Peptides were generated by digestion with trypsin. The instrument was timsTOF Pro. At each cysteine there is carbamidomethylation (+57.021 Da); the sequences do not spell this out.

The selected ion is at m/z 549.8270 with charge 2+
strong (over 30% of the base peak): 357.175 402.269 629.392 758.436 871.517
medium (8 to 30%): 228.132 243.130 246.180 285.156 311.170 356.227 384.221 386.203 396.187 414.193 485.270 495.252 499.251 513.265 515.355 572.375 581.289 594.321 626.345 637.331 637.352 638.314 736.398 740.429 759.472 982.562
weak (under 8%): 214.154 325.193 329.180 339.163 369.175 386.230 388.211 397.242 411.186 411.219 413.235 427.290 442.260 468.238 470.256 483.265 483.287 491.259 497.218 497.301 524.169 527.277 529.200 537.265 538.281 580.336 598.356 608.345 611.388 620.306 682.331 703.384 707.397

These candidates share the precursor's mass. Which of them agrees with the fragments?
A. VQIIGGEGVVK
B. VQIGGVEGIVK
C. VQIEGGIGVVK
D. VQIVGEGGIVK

C
Totals of matched b and y ions: 5 for A, 4 for B, 10 for C and 6 for D.

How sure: confident, 99%
Fragment ions:
b2 228.132
y2 246.180
int(GGIG) 285.156
int(IEGG) 357.175
y4 402.269
a4 442.260
b4 470.256
y5 515.355
b5 527.277
y6 572.375
y7 629.392
b8-H2O 736.398
y8-H2O 740.429
y8 758.436
y9 871.517
y10-NH3 982.562